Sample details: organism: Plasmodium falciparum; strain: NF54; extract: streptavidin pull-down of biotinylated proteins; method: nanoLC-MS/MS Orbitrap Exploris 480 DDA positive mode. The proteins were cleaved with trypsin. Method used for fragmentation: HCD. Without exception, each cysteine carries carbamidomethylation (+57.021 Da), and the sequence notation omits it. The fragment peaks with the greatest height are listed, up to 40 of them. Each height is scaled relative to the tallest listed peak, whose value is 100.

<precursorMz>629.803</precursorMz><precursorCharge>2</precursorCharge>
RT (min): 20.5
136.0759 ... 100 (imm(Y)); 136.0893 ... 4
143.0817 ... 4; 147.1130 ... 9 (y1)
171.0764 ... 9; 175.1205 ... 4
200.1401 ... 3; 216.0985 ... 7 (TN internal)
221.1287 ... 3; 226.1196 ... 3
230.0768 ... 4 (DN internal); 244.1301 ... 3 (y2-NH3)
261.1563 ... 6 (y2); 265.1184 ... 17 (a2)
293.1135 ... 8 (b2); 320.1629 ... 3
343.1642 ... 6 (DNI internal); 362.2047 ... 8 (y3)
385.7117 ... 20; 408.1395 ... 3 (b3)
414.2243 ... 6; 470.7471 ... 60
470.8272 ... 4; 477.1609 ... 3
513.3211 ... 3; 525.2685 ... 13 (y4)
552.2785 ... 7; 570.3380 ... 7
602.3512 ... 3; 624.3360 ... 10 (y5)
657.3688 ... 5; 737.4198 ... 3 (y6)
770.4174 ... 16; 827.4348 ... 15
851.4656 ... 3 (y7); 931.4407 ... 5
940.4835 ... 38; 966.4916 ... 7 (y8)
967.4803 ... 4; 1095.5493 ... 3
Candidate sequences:
- YEDNIVYTNK 99%
Calculated mass: 1257.5877 Da; Bonds covered: 8 of 9; Order taken from the database: Y1-E2